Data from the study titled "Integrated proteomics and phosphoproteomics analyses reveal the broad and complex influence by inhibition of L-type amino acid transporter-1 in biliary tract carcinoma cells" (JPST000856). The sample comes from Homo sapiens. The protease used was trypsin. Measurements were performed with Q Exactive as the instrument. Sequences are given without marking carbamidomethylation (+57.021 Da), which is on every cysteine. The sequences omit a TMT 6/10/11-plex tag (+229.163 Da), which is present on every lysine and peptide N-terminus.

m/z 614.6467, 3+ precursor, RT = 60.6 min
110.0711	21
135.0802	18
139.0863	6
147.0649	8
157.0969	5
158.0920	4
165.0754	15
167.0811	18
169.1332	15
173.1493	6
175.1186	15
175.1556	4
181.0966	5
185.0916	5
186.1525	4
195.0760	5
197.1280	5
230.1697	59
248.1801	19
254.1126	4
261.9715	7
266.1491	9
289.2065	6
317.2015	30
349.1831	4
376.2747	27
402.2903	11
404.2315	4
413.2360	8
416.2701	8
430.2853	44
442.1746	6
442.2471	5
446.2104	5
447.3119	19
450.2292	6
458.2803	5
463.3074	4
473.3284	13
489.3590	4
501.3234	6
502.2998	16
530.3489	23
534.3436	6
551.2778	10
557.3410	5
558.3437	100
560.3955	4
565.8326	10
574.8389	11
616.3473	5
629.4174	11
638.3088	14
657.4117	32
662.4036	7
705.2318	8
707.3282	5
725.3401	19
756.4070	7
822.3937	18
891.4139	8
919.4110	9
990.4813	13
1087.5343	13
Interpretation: SLQVPVS(ph)PSSTTSSR, probability 0.99
Modifications: phosphorylation on S7; Formula: C71[13C]4H130N20[15N]O30P; Bonds covered: 11 of 14; Protein: PALM2-AKAP2 fusion protein (PALM2AKAP2, Q9Y2D5); Observed mass: 1840.918 Da; Peptide ends: one end was not made by the enzyme
Interpreted peaks: 558.3437 -> b(3)+; 230.1697 -> intact tag; 430.2853 -> b(2)+; 657.4117 -> b(4)+; 317.2015 -> b(1)+; 530.3489 -> a(3)+; 725.3401 -> y(7)+; 167.0811 -> internal-PS-H2O; 822.3937 -> y(8)+; 169.1332 -> internal-VP-CO; 175.1186 -> y(1)+; 638.3088 -> y(6)+; 1087.5343 -> y(11)-H3PO4+; 990.4813 -> y(10)-H3PO4+; 402.2903 -> a(2)+; 629.4174 -> a(4)+; 551.2778 -> y(5)+; 891.4139 -> y(9)-H3PO4+; 450.2292 -> y(4)+; 289.2065 -> a(1)+; 197.1280 -> internal-VP; 707.3282 -> y(7)-H2O+; 185.0916 -> internal-PS; 446.2104 -> y(9)-H3PO4++; 157.0969 -> internal-PS-CO; 158.0920 -> y(1)-NH3+; 349.1831 -> y(3)+